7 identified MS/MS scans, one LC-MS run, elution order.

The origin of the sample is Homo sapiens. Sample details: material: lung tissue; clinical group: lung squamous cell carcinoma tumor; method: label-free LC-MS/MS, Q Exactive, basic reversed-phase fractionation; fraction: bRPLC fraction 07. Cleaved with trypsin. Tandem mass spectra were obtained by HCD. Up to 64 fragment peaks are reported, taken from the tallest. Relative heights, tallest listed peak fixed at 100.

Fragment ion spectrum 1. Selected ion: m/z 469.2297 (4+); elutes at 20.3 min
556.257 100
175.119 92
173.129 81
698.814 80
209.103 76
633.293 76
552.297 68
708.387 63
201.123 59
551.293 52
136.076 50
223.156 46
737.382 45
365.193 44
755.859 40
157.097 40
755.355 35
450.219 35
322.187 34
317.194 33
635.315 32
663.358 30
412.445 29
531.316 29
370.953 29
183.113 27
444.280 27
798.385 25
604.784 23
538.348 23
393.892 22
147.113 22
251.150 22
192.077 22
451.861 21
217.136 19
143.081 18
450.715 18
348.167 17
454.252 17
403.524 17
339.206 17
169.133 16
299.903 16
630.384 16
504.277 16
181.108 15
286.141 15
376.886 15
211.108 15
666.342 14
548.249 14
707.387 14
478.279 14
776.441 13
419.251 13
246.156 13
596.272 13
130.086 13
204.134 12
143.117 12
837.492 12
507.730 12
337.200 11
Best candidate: (carb)-IAHIMGPPDRC(cam)EHAAR
Chance of being right: 99%
Molecular formula: C77H124N28O23S2
Intensity explained: 39%
Bonds covered: 13 of 15
Protein: Far upstream element-binding protein 2 (KHSRP, Q92945)
Location: 369-384
Taxon: Homo sapiens
Order not fixed by the main ion series: R10-E12
Marked peaks:
m/z 157.097: b1
m/z 175.119: y1
m/z 246.156: y2
m/z 317.194: y3
m/z 322.187: internal AHI
m/z 337.200: a3
m/z 365.193: b3
m/z 403.524: y10^3
m/z 412.445: y14^4
m/z 450.219: y7^2
m/z 454.252: y4
m/z 478.279: b4
m/z 507.730: y8^2
m/z 556.257: y9^2
m/z 596.272: y10-NH3^2
m/z 604.784: y10^2
m/z 633.293: y11^2
m/z 666.342: b6
m/z 698.814: y12^2
m/z 755.355: y13^2
m/z 755.859: y13^2+i

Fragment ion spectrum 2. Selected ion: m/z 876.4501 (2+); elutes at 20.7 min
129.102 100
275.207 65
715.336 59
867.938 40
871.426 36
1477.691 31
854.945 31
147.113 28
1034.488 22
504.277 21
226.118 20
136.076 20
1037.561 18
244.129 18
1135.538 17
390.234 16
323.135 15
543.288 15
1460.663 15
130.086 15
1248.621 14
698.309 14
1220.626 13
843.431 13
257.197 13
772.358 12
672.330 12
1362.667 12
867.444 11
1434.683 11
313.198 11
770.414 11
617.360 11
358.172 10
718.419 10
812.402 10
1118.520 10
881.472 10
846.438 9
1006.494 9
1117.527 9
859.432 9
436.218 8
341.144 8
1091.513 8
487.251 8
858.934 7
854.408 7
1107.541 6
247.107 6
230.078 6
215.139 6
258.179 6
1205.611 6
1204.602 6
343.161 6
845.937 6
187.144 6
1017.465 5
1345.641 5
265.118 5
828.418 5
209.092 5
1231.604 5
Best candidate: (carb)-LRTEGDGVYTLNDKK
Chance of being right: 99%
Molecular formula: C74H122N22O27
Intensity explained: 80%
Bonds covered: 11 of 14
Order not fixed by the main ion series: L1-R2, T3-E4, G5-D6
Marked peaks:
m/z 129.102: a1
m/z 130.086: y1-NH3
m/z 136.076: imm(Y)
m/z 147.113: y1
m/z 187.144: internal TL-CO
m/z 215.139: internal TL
m/z 230.078: internal ND
m/z 244.129: internal DK
m/z 247.107: internal YT-H2O
m/z 257.197: y2-H2O
m/z 258.179: y2-NH3
m/z 265.118: internal YT
m/z 275.207: y2
m/z 313.198: b2
m/z 343.161: internal LND
m/z 358.172: internal NDK
m/z 390.234: y3
m/z 436.218: b8^2
m/z 487.251: y4-NH3
m/z 504.277: y4
m/z 543.288: b4
m/z 617.360: y5
m/z 698.309: b6-NH3
m/z 715.336: b6
m/z 772.358: b7
m/z 843.431: a8
m/z 867.444: precursor-H2O^2
m/z 867.938: precursor-NH3^2
m/z 871.426: b8
m/z 881.472: y7
m/z 1006.494: a9
m/z 1017.465: b9-NH3
m/z 1034.488: b9
m/z 1037.561: y9
m/z 1107.541: a10
m/z 1117.527: b10-H2O
m/z 1118.520: b10-H2O+i
m/z 1135.538: b10
m/z 1220.626: a11
m/z 1231.604: b11-NH3
m/z 1248.621: b11
m/z 1345.641: b12-NH3
m/z 1362.667: b12
m/z 1460.663: b13-NH3
m/z 1477.691: b13

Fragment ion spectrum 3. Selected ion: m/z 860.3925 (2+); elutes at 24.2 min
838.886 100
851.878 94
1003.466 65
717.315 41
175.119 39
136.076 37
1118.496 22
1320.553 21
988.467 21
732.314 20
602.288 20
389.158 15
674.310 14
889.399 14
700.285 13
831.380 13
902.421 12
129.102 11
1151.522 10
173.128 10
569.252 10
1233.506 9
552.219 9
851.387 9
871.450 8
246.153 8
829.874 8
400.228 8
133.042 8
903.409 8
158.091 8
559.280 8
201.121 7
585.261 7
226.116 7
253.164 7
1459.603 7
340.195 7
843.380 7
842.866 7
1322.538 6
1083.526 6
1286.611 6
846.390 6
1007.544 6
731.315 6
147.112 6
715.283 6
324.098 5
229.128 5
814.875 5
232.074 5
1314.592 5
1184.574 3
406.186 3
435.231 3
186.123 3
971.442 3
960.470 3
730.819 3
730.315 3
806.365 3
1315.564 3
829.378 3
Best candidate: (carb)-SLRSDDTAVYYC(cam)AR
Chance of being right: 99%
Molecular formula: C71H110N22O26S
Intensity explained: 68%
Bonds covered: 11 of 13
Protein: Immunoglobulin heavy variable 1-18 (IGHV1-18, A0A0C4DH31)
Location: 104-117
Taxon: Homo sapiens
Order not fixed by the main ion series: S1-R3
Marked peaks:
m/z 133.042: imm(C(cam))
m/z 136.076: imm(Y)
m/z 158.091: y1-NH3
m/z 175.119: y1
m/z 226.116: b2-H2O
m/z 229.128: y2-NH3
m/z 232.074: internal C(cam)A
m/z 246.153: y2
m/z 324.098: internal YC(cam)
m/z 389.158: y3-NH3
m/z 400.228: b3
m/z 406.186: y3
m/z 552.219: y4-NH3
m/z 569.252: y4
m/z 585.261: b5-NH3
m/z 602.288: b5
m/z 700.285: b6-NH3
m/z 715.283: y5-NH3
m/z 717.315: b6
m/z 730.315: y12-NH3^2
m/z 730.819: y12-NH3^2+i
m/z 732.314: y5
m/z 831.380: y6
m/z 851.387: precursor-H2O^2
m/z 851.878: precursor-NH3^2
m/z 889.399: b8
m/z 902.421: y7
m/z 960.470: a9
m/z 971.442: b9-NH3
m/z 988.467: b9
m/z 1003.466: y8
m/z 1118.496: y9
m/z 1151.522: b10
m/z 1233.506: y10
m/z 1314.592: b11
m/z 1320.553: y11

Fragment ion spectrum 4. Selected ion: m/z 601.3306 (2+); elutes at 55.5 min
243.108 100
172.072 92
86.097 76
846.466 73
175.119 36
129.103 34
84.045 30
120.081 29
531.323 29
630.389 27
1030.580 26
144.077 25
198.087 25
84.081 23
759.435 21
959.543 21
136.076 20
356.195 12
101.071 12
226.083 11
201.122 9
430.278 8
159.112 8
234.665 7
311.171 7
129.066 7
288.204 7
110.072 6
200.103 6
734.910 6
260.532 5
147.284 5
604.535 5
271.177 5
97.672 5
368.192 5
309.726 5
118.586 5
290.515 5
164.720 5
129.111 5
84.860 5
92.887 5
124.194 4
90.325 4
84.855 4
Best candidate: (carb)-QALSEVTAALR
Chance of being right: 99%
Molecular formula: C50H88N16O18
Intensity explained: 71%
Bonds covered: 9 of 10
Protein: Stromal interaction molecule 1 (STIM1, Q13586)
Location: 414-424
Taxon: Homo sapiens
Order not fixed by the main ion series: none
Marked peaks:
m/z 84.045: imm(E-H2O)
m/z 86.097: imm(L/I)
m/z 101.071: imm(Q)
m/z 144.077: a1
m/z 172.072: b1
m/z 175.119: y1
m/z 201.122: internal LS
m/z 226.083: b2-NH3
m/z 243.108: b2
m/z 271.177: y2-NH3
m/z 288.204: y2
m/z 356.195: b3
m/z 430.278: y4
m/z 531.323: y5
m/z 630.389: y6
m/z 759.435: y7
m/z 846.466: y8
m/z 959.543: y9
m/z 1030.580: y10

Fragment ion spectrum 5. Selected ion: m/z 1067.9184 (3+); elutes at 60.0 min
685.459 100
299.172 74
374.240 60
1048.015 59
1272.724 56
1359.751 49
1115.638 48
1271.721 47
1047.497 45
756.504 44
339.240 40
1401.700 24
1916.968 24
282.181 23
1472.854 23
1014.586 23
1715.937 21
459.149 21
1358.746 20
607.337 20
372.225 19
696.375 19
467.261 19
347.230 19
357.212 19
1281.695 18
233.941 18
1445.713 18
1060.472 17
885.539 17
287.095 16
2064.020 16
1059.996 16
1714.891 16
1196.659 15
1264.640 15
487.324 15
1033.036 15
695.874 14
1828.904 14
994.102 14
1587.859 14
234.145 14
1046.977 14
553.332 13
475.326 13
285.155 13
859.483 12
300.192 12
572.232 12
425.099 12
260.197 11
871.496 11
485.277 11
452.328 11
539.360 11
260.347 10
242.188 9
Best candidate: SVLGQLGITK(carb)VFSNGADLSGVTEEAPLKLSK
Chance of being right: 90%
Molecular formula: C141H237N37O47
Intensity explained: 47%
Bonds covered: 14 of 30
Protein: Alpha-1-antitrypsin (SERPINA1, P01009)
Location: 325-355
Taxon: Homo sapiens
Order not fixed by the main ion series: S1-L3, L6-N14, G15-L18, G20-V21, P26-L27, S30-K31
Marked peaks:
m/z 234.145: y2
m/z 282.181: b3-H2O
m/z 299.172: internal LGQ
m/z 300.192: b3
m/z 339.240: internal PLK
m/z 347.230: y3
m/z 357.212: b4
m/z 372.225: internal TK(carb)V
m/z 467.261: b5-H2O
m/z 475.326: y4
m/z 485.277: b5
m/z 539.360: internal PLKLS
m/z 685.459: y6
m/z 756.504: y7
m/z 885.539: y8
m/z 1014.586: y9
m/z 1115.638: y10
m/z 1271.721: y12
m/z 1272.724: y12+i
m/z 1358.746: y13
m/z 1714.891: y17

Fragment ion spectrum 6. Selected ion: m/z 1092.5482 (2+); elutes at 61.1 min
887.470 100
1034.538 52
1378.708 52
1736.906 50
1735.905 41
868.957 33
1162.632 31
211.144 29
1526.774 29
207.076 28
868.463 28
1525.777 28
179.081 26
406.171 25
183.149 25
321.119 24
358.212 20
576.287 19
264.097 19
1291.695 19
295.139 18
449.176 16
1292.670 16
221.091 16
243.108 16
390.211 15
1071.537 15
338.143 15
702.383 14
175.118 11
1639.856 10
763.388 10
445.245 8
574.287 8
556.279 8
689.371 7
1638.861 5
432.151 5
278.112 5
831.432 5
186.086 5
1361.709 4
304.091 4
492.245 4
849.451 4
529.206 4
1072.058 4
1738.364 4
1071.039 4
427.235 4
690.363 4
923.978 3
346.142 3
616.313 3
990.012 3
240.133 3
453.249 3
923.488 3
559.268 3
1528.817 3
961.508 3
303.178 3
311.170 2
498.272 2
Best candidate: (carb)-YGGQPLFSEKFPTLWSGAR
Chance of being right: 99%
Molecular formula: C102H146N26O28
Intensity explained: 79%
Bonds covered: 15 of 18
Protein: Heterogeneous nuclear ribonucleoprotein U-like protein 2 (HNRNPUL2, Q1KMD3)
Location: 264-282
Taxon: Homo sapiens
Order not fixed by the main ion series: S8-E9, P12-T13, G17-A18
Marked peaks:
m/z 175.118: y1
m/z 179.081: a1
m/z 183.149: internal PL-CO
m/z 186.086: internal GQ
m/z 207.076: b1
m/z 211.144: internal PL
m/z 243.108: internal GGQ
m/z 264.097: b2
m/z 303.178: y3
m/z 321.119: b3
m/z 358.212: internal PLF
m/z 390.211: y4
m/z 432.151: b4-NH3
m/z 445.245: internal PLFS
m/z 449.176: b4
m/z 492.245: internal FSEK
m/z 498.272: internal PTLW
m/z 529.206: b5-NH3
m/z 574.287: internal PLFSE
m/z 576.287: y5
m/z 689.371: y6
m/z 702.383: internal PLFSEK
m/z 763.388: y13^2
m/z 868.463: y15^2
m/z 868.957: y15^2+i
m/z 887.470: y8
m/z 923.488: y16-H2O^2
m/z 923.978: y16-NH3^2
m/z 1034.538: y9
m/z 1162.632: y10
m/z 1378.708: y12
m/z 1525.777: y13
m/z 1526.774: y13+i
m/z 1638.861: y14
m/z 1735.905: y15
m/z 1736.906: y15+i

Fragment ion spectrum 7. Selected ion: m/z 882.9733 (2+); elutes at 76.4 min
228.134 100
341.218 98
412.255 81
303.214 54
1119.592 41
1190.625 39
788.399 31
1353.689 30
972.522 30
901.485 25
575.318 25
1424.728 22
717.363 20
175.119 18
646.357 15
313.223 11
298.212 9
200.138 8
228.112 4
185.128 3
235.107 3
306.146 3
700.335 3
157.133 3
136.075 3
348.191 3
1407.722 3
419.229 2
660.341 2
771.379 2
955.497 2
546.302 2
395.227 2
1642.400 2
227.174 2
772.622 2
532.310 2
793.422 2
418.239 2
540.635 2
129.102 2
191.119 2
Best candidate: (carb)-ALLAYAFALAGNQDKR
Chance of being right: 99%
Molecular formula: C79H125N23O23
Intensity explained: 97%
Bonds covered: 14 of 15
Protein: Alpha-2-macroglobulin (A2M, P01023)
Location: 1148-1163
Taxon: Homo sapiens
Order not fixed by the main ion series: A1-L2
Marked peaks:
m/z 136.075: imm(Y)
m/z 157.133: internal LA-CO
m/z 175.119: y1
m/z 185.128: internal LA
m/z 200.138: a2
m/z 227.174: internal LL
m/z 228.134: b2
m/z 235.107: internal AY
m/z 298.212: internal LLA
m/z 303.214: y2
m/z 306.146: internal AYA
m/z 313.223: a3
m/z 341.218: b3
m/z 348.191: internal LAY
m/z 412.255: b4
m/z 418.239: y3
m/z 419.229: internal LAYA
m/z 546.302: y4
m/z 575.318: b5
m/z 646.357: b6
m/z 660.341: y5
m/z 700.335: y6-NH3
m/z 717.363: y6
m/z 771.379: y7-NH3
m/z 788.399: y7
m/z 793.422: b7
m/z 901.485: y8
m/z 955.497: y9-NH3
m/z 972.522: y9
m/z 1119.592: y10
m/z 1190.625: y11
m/z 1353.689: y12
m/z 1424.728: y13